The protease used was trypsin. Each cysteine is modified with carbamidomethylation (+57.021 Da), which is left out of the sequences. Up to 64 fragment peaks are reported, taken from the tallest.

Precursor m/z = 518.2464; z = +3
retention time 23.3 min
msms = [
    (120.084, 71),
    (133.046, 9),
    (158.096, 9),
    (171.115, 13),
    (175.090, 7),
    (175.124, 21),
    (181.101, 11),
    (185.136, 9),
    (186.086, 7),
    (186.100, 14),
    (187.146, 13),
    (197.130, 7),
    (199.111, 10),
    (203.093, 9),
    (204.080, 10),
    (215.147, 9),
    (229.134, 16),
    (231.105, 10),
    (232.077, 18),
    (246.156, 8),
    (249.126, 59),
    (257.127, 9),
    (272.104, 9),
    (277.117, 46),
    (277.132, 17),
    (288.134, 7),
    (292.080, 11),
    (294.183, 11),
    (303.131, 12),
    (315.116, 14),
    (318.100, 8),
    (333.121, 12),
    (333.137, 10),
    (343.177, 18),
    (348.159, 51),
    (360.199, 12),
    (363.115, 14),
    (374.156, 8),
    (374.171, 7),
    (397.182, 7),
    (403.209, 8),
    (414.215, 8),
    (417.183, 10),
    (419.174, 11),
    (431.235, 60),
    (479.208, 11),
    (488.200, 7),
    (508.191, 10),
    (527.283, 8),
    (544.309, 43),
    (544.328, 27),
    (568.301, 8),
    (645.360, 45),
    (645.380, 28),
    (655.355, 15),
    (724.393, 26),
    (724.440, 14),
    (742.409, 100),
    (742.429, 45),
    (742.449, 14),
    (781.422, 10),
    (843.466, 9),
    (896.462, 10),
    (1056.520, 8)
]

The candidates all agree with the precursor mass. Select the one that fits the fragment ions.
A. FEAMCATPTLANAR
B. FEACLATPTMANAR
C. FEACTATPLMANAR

Candidate A: FEAMCATPTLANAR. Compare the matched b and y ions: 11 for A, 7 for B and 7 for C.

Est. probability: 0.99
Peaks accounted for: y1 175.12 | y2 246.16 | y3 360.20 | y4 431.24 | y5 544.33 | y6 645.36 | y7 742.43 | y8 843.47 | b2 277.12 | b3 348.16 | b4 479.21 | y1-NH3 158.10 | y2-NH3 229.13 | y3-NH3 343.18 | y4-NH3 414.22 | y5-NH3 527.28 | y7-H2O 724.39 | y9-H2O 896.46 | y10-H2O 1056.52 | a2 249.13 | int TP-CO 171.12 | int TP-H2O 181.10 | int AN 186.09 | int TP 199.11 | int CA-CO 204.08 | int CA 232.08 | int ANA 257.13 | int MC 292.08 | int CAT-H2O 315.12 | int CAT 333.12 | int AMC 363.12 | int PTLANA 568.30 | immonium F 120.08 | immonium C(cam) 133.05